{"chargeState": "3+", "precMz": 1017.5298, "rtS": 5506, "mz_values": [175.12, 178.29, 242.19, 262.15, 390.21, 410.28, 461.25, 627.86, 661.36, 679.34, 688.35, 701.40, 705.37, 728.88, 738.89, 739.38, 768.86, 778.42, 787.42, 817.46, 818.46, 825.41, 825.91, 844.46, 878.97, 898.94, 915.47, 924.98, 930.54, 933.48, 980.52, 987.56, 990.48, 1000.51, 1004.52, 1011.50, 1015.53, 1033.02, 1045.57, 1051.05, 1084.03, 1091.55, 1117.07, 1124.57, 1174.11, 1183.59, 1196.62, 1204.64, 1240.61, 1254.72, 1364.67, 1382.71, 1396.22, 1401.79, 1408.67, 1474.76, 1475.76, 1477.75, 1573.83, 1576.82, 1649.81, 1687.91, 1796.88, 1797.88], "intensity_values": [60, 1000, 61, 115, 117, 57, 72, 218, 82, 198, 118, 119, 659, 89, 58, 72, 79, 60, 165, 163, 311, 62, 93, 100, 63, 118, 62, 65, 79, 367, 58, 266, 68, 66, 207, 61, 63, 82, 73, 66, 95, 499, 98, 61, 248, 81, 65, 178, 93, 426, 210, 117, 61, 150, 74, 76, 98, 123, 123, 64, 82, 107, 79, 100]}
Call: KFNQLATEIDNTVVLC(cam)ISADLPFAQSR (0.99)
Calculated monoisotopic mass: 3049.5543 Da
Matched intensity: 48%
Bonds covered: 16 of 26
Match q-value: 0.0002
Measured neutral mass: 3049.568 Da
Explained peaks:
* 175.12 = y(1)
* 262.15 = y(2)
* 390.21 = b(3)
* 461.25 = y(4)
* 679.34 = b(12)-H2O^2+
* 688.35 = b(12)^2+
* 705.37 = y(6)
* 728.88 = b(13)-H2O^2+
* 739.38 = y(13)^2+
* 778.42 = b(14)-H2O^2+
* 787.42 = b(14)^2+
* 818.46 = y(7)
* 915.47 = b(8)-NH3
* 933.48 = y(8)
* 980.52 = b(17)^2+
* 1004.52 = y(9)
* 1015.53 = b(18)-NH3^2+
* 1045.57 = b(9)
* 1091.55 = y(10)
* 1117.07 = b(20)^2+
* 1124.57 = y(20)^2+
* 1204.64 = y(11)
* 1364.67 = y(12)
* 1474.76 = b(13)
* 1475.76 = b(13) iso1
* 1477.75 = y(13)
* 1573.83 = b(14)
* 1576.82 = y(14)

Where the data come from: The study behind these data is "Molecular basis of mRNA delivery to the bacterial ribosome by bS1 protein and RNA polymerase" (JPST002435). organism=Escherichia coli. The sample: fraction: peptide SEC fraction 7. Cleaved with trypsin. MS2 spectra: HCD, acquired on Orbitrap Fusion Lumos.